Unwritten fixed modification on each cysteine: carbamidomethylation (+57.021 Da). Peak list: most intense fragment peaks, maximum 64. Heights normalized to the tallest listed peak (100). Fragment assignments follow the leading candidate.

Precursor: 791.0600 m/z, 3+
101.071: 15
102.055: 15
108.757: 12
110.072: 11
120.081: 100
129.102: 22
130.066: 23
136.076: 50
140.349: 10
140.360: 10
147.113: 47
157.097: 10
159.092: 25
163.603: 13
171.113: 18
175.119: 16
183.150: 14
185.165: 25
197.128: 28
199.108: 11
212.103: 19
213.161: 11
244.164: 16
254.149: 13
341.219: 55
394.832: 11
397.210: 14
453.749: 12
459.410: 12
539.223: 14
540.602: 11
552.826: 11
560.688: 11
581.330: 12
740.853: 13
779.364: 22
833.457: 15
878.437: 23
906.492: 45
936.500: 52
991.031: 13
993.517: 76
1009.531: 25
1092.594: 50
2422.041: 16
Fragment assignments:
y1 +K: 147.113
y3 +SY: 397.210
y3++: 199.108
y5 +AL: 581.330
y8 +PVE: 906.492
y8++: 453.749
y9 +S: 993.517
y10 +V: 1092.594
b2 +VL: 213.161
y1-H2O: 129.102
a2: 185.165
int. PV: 197.128
E immonium: 102.055
F immonium: 120.081
Y immonium: 136.076
Possible peptides:
#1 VLECFGCGTAAIVSPVEALSYK - 0.90
Error: -0.8 ppm
Matched intensity: 50%
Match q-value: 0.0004
Observed mass: 2370.158 Da
Stretches of unproven order: V1-L2, E3-I12, P15-E17, A18-L19, S20-Y21

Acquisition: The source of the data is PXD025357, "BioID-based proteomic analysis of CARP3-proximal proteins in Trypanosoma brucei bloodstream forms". Species sampled: Trypanosoma brucei. The digesting enzyme was trypsin. Acquired on Q Exactive. Peaks come from MaxQuant's processed lists, in which most multiply charged fragments are given as 1+.